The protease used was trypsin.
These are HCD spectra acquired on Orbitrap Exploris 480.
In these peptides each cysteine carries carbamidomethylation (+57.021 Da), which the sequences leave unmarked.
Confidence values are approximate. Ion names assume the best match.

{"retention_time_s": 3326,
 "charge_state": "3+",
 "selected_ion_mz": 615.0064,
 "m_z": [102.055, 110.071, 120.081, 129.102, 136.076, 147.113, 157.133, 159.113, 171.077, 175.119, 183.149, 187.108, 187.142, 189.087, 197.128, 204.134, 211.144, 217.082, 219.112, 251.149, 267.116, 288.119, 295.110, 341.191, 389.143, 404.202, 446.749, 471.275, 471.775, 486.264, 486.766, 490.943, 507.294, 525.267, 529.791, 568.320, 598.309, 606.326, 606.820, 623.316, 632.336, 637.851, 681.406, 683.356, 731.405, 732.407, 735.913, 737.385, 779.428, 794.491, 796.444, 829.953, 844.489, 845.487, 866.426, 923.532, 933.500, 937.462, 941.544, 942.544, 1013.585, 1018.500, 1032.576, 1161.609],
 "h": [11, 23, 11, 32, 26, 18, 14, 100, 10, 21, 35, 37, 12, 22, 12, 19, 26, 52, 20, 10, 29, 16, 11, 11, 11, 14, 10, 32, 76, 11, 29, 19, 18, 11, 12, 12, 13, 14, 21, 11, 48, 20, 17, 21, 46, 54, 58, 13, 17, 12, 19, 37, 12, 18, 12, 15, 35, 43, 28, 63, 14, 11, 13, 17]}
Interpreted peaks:
* 147.113 = y1 +K
* 204.134 = y2 +G
* 341.191 = y3 +H
* 568.320 = y5 +NI
* 681.406 = y6 +I
* 794.491 = y7 +I
* 923.532 = y8 +E
* 251.149 = b2 +HL
* 623.316 = b5 +KED
* 404.202 = b7^2+ +PS
* 525.267 = b9^2+ +IE
* 129.102 = y1-H2O
* 187.108 = y2-NH3
* 102.055 = E immonium
* 110.071 = H immonium
ID: HLKEDPSIEIINIHGK
How sure: probable, 90%
Modifications: none
Molecular formula: C82H135N23O25
Monoisotopic mass: 1841.9999 Da
Mass error: -1.4 ppm
Share of listed intensity explained: 17%
Further peaks fit a co-eluting peptide: SEAPIVGTGIER (2+), giving y1 175.119, b2 217.082, b3 288.119, y6 632.336, y7 731.405, y8 844.489, y9 941.544